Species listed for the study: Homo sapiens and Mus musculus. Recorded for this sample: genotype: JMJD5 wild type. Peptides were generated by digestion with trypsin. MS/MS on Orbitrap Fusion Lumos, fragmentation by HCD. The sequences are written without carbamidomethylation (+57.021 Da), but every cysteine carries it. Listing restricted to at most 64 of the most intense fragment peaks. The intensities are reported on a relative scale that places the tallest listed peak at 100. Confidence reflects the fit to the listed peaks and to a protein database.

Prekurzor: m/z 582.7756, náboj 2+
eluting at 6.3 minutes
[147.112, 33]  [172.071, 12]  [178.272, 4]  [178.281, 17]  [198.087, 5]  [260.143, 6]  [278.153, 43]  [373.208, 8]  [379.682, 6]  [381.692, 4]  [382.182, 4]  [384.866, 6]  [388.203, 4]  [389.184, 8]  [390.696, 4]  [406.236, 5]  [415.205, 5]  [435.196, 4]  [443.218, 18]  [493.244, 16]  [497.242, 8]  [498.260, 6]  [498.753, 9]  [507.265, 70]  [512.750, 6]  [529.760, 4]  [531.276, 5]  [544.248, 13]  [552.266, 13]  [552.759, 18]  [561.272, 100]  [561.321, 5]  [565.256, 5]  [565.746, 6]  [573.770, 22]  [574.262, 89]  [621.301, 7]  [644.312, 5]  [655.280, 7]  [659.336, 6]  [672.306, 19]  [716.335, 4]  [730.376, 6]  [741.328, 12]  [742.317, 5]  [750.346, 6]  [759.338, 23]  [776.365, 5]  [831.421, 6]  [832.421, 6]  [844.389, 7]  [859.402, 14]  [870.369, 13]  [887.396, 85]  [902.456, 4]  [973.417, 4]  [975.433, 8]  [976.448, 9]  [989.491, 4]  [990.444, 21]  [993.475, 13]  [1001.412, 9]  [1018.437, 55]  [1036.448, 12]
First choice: [+43.0058]-QSREQSQMK
Estimated probability: 0.85
Mods: carbamylation on the N-terminus | Elemental formula: C44H77N17O18S | Calculated mass: 1163.5353 Da | Share of listed intensity explained: 59% | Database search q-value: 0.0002 | Measured neutral mass: 1163.537 Da
Peak annotations:
m/z 147.112: y1 +K
m/z 278.153: y2 +M
m/z 493.244: y4 +SQ
m/z 621.301: y5 +Q
m/z 750.346: y6 +E
m/z 993.475: y8 +SR
m/z 497.242: y8^2
m/z 172.071: b1 +[+43.0058]-Q
m/z 415.205: b3 +SR
m/z 544.248: b4 +E
m/z 672.306: b5 +Q
m/z 759.338: b6 +S
m/z 887.396: b7 +Q
m/z 1018.437: b8 +M
m/z 260.143: y2-18
m/z 388.203: y3-18
m/z 389.184: y3-17
m/z 976.448: y8-17
m/z 655.280: b5-17
m/z 741.328: b6-18
m/z 742.317: b6-17
m/z 870.369: b7-17
m/z 435.196: b7-18^2
m/z 1001.412: b8-17
m/z 644.312: a5
m/z 859.402: a7
m/z 990.444: a8
m/z 573.770: p-18^2
m/z 574.262: p-17^2